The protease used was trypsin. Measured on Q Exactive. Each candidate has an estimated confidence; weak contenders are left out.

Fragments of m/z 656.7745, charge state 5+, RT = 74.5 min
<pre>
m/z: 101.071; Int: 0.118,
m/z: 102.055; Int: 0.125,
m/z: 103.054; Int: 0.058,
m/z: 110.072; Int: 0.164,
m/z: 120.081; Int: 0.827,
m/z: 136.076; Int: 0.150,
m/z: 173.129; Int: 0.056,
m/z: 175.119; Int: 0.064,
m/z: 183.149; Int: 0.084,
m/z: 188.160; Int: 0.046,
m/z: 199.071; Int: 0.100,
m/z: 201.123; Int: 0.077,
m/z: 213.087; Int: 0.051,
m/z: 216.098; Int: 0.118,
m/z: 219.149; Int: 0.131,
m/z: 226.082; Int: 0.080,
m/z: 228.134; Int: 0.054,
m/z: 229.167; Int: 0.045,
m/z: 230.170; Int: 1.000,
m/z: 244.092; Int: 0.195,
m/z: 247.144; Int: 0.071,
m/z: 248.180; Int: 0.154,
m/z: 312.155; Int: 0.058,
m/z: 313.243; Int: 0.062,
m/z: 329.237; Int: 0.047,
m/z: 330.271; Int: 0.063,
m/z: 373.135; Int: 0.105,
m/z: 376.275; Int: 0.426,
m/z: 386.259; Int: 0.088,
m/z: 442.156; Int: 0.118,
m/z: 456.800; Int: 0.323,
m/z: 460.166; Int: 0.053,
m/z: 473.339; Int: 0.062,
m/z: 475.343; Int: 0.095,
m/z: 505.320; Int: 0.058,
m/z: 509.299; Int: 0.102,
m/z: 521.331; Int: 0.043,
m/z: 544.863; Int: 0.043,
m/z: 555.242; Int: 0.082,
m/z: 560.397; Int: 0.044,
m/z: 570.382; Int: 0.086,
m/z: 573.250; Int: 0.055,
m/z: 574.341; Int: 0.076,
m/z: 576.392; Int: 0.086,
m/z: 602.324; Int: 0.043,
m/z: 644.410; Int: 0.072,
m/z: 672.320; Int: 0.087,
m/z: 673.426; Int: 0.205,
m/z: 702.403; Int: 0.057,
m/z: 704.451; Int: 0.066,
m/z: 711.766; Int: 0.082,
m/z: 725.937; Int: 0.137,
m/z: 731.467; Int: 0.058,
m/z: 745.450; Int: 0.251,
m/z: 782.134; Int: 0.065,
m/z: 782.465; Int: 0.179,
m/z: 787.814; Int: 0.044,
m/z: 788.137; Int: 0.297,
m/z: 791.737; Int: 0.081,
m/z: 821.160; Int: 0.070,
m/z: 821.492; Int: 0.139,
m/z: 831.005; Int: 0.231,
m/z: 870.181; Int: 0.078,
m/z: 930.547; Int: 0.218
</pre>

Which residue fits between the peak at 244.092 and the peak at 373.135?
They sit 129.043 apart, and that matches glutamate (E) (residue mass 129.043).

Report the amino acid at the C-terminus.
Lysine (K)

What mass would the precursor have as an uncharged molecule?
3278.836 Da, found by subtracting 1.00728 from the m/z and multiplying the difference by 5.

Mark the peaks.
y1 +K[TMT6plex] = 376.28, y2 +V = 475.34, y3 +T = 576.39, y4 +Q = 704.45, y6 +PE = 930.55, y7++ +K[TMT6plex] = 644.41, y8++ +Y = 725.94, y10++ +PI = 831.01, y11+++ +K[TMT6plex] = 673.43, y12+++ +D = 711.77, y13+++ +T = 745.45, y14+++ +Q = 788.14, y15+++ +V = 821.16, y16+++ +F = 870.18, b2 +NE = 244.09, b3 +E = 373.14, b4 +S = 460.17, b5 +L = 573.25, b6 +V = 672.32, b2-H2O = 226.08, b4-H2O = 442.16, b5-H2O = 555.24, a2 = 216.10, int SL-CO = 173.13, int SL = 201.12, int VF-CO = 219.15, int VQ = 228.13, int VF = 247.14, int YK[TMT6plex] = 521.33, int TDK[TMT6plex] = 574.34, int QTDK[TMT6plex] = 702.40, int K[TMT6plex]PIY = 731.47, Imm-Q = 101.07, Imm-E = 102.06, Imm-F = 120.08, Imm-Y = 136.08, cleaved tag = 230.17, y15+++ isotope = 821.49

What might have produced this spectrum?
NEESLVFVQTDK[TMT6plex]PIYK[TMT6plex]PEQTVK[TMT6plex]
Match confidence: very strong

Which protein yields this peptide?
Alpha-2-macroglobulin (A2M, Q7SIH1), residues 124 to 145.

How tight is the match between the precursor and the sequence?
Theoretical m/z 656.7747; mass error -0.3 ppm.

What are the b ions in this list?
b2, b3, b4, b5 and b6.

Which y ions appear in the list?
y1, y2, y3, y4, y6, y7, y8, y10, y11, y12, y13, y14, y15 and y16.